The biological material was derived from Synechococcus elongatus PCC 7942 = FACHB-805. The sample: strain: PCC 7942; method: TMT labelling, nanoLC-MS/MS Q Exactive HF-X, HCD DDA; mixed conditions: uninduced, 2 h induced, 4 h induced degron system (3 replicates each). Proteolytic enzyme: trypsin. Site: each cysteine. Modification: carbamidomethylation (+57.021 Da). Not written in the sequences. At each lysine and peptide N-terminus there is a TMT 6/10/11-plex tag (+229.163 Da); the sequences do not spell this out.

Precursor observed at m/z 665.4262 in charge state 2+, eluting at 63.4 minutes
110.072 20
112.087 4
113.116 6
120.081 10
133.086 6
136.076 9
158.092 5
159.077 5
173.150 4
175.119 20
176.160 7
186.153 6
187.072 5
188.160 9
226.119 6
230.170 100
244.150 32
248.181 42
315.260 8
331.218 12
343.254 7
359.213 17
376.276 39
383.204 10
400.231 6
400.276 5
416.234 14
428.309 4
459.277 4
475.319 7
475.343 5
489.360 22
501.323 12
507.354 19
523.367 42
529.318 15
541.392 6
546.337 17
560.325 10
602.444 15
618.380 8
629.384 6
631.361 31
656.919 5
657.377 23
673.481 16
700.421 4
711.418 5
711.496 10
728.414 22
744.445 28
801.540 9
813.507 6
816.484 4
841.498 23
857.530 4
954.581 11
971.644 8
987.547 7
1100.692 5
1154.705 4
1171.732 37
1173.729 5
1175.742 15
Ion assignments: 230.170 is cleaved tag; 331.218 is a1; 359.213 is b1; 376.276 is y1; 416.234 is b2; 489.360 is y2; 501.323 is a3; 529.318 is b3; 602.444 is y3; 629.384 is a4; 656.919 is precursor-NH3 2+; 657.377 is b4; 673.481 is y4; 700.421 is a5; 728.414 is b5; 801.540 is y5; 813.507 is a6; 841.498 is b6; 954.581 is b7; 971.644 is y7
Peptide call: EGLQALLK
Conf.: almost certain
Other contenders: none found
Calculated mass: 1328.8433 Da; Precursor error: -4.1 ppm; Share of listed intensity explained: 43%; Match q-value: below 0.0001; Species: Synechococcus elongatus
Probably mixed in: LGFAPTIPGAR, charge 2, m/z 664.90; its peaks: 175.119 is y1; 400.231 is y4; 400.276 is b2; 618.380 is b4; 711.418 is y7; 816.484 is b6